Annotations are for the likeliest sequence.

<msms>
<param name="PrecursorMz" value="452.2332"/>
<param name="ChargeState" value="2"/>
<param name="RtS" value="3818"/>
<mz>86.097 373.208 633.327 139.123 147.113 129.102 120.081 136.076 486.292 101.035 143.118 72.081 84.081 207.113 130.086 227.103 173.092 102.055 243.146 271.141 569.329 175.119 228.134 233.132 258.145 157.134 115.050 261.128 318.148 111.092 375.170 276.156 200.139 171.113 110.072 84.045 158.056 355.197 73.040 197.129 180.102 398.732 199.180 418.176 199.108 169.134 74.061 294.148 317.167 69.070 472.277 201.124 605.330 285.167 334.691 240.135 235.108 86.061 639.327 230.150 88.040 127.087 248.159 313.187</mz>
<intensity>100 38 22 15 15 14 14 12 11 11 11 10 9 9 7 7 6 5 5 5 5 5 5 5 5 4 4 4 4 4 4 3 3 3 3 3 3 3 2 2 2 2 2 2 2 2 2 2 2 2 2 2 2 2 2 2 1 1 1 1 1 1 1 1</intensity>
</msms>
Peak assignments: a1 (73.040), Imm-E-18 (84.045), Imm-K-17 (84.081), Imm-L/I (86.097), b1 (101.035), Imm-E (102.055), y1-18 (129.102), y1-17 (130.086), internal GI-28 (143.118), y1 (147.113), b2 (158.056), internal GI (171.113), internal PE-28 (199.108), internal PE (227.103), internal IM[Oxidation]-28 (233.132), a3 (243.146), y2-18 (258.145), internal IM[Oxidation] (261.128), b3 (271.141), y2 (276.156), y5-64^2 (285.167), y5^2 (317.167), internal GIM[Oxidation] (318.148), y3-18 (355.197), y3 (373.208), b4 (418.176), y4 (486.292), y5-64 (569.329), y5 (633.327)
Assignment: [Carbamyl]-GGIM[Oxidation]LPEK [85%]
Modified residues: carbamylation on the N-terminus and oxidation on M4; Molecular formula: C38H66N10O13S; Monoisotopic mass: 902.4532 Da; Precursor error: -1.4 ppm; Backbone bonds with an ion: 7 of 7; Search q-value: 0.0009; From protein: 10 kDa heat shock protein, mitochondrial (HSPE1, P61604); Protein's organism: Homo sapiens; Neutral mass: 902.452 Da; Order taken from the database: none

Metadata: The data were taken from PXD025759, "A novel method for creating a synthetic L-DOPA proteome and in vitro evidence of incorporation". organism=Homo sapiens. Digestion protease: trypsin. Recorded on Q Exactive.